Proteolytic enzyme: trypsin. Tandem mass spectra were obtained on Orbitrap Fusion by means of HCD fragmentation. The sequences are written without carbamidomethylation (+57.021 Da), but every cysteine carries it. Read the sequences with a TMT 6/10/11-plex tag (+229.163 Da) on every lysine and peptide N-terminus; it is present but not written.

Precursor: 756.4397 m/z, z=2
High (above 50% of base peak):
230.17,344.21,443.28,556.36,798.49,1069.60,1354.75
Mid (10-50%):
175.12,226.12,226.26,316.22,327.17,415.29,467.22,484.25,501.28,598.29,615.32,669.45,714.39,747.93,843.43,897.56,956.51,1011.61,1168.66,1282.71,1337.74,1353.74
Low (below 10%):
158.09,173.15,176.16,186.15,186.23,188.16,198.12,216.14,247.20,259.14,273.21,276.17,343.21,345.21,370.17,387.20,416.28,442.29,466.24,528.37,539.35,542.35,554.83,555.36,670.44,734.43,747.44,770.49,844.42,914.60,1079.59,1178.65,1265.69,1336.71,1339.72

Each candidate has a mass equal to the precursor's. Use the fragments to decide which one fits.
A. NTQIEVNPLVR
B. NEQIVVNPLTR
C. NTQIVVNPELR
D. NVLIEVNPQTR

Option D. Matched b and y ions stand at 3 for A, 6 for B, 3 for C and 16 for D.

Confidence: 0.99
Ions assigned: {"y1-NH3": 158.09, "y1": 175.12, "internal-PQ-CO": 198.12, "internal-PQ": 226.12, "tag ion": 230.17, "y2-NH3": 259.14, "y2": 276.17, "a1": 316.22, "internal-PQT": 327.17, "b1": 344.21, "y3-NH3": 387.20, "a2": 415.29, "b2": 443.28, "y4-NH3": 484.25, "y4": 501.28, "a3": 528.37, "b3": 556.36, "y5-NH3": 598.29, "y5": 615.32, "b4": 669.45, "y6": 714.39, "p-H2O++": 747.44, "p-NH3++": 747.93, "b5": 798.49, "y7": 843.43, "b6": 897.56, "y8": 956.51, "b7": 1011.61, "y9": 1069.60, "y10": 1168.66}